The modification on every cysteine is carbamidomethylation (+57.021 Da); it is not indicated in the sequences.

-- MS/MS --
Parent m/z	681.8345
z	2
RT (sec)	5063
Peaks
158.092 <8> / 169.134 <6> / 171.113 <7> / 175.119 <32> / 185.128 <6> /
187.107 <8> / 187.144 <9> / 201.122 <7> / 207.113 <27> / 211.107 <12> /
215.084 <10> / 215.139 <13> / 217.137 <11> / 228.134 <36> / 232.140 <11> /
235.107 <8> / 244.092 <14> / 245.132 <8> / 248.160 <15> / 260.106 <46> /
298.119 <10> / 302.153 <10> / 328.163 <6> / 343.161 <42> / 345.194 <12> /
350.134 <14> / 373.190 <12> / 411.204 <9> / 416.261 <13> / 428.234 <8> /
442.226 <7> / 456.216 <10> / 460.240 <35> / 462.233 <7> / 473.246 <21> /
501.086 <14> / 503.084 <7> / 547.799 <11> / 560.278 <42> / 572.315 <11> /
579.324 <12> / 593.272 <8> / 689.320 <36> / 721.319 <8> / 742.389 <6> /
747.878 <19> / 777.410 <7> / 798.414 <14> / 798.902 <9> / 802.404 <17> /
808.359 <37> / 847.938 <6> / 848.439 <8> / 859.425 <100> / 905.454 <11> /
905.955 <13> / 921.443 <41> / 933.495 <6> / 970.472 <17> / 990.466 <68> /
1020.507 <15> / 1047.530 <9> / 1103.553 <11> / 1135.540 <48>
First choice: VQDVLSQMTEGR, 99%
Elemental formula: C55H95N17O21S
Precursor mass error: -4.7 ppm
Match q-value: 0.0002
Protein match: CBS domain protein (SPO2201, Q5LRC8)
Location: 90-101
Observed mass: 1361.654 Da
Stretches of unproven order: V1-Q2, S6-Q7, T9-E10
Peak assignments: 175.119 (y1), 232.140 (y2), 462.233 (y4), 593.272 (y5), 808.359 (y7), 921.443 (y8), 1020.507 (y9), 1135.540 (y10), 228.134 (b2), 343.161 (b3), 442.226 (b4), 158.092 (y1-17), 211.107 (b2-17)
Likely also present: AGMLMGLESPSNR/2 at m/z 681.83, with 260.106 (b3), 373.190 (b4), 473.246 (y4), 560.278 (y5), 689.320 (y6), 802.404 (y7), 859.425 (y8), 990.466 (y9), 1103.553 (y10)

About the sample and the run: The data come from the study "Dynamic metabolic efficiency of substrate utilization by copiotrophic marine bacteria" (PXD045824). Organisms in this study: Alteromonas macleodii and Ruegeria pomeroyi DSS-3. Conditions of this sample: strain: DSS-3; material: cells; medium: acetate. The digestion used trypsin. What were the spectra measured on? Orbitrap Fusion.